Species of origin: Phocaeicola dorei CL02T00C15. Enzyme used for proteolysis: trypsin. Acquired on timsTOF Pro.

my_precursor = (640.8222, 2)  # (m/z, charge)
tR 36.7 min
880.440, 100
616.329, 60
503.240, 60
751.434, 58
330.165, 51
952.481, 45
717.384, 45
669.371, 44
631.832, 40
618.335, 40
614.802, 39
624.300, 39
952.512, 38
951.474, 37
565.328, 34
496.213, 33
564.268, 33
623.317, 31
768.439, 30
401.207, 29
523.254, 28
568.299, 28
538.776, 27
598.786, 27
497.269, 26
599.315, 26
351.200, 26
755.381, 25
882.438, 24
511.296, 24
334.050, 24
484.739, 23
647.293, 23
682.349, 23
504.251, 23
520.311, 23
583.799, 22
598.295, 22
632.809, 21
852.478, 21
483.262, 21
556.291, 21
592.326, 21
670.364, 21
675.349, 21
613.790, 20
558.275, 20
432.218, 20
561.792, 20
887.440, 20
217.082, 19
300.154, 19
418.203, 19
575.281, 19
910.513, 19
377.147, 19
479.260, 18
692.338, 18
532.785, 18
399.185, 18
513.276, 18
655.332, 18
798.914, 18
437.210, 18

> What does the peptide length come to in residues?
12 amino acid residues.

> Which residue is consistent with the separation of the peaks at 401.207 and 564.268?
Taking the difference yields 163.061, in agreement with tyrosine (Y), residue mass 163.063.

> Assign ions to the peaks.
  217.082 b2
  300.154 y6-NH3 2+
  330.165 b3
  401.207 b4
  432.218 y8-NH3 2+
  503.240 y5
  532.785 y10 2+
  564.268 b5
  599.315 y6-NH3
  616.329 y6
  647.293 b6-H2O
  717.384 y7
  880.440 y8
  951.474 y9

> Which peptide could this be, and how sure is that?
TDLAYTLPDGSK [99%]

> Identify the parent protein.
Mannonate dehydratase (uxuA, A0A5C6K5F3), residues 116 to 127.

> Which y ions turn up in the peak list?
y5, y6, y7, y8, y9 and y10.

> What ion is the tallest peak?
The m/z 880.440 peak is y8, meaning the last 8 residues (YTLPDGSK), charge 1+.

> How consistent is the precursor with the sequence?
Theoretical m/z = 640.8221, thus error = +0.2 ppm.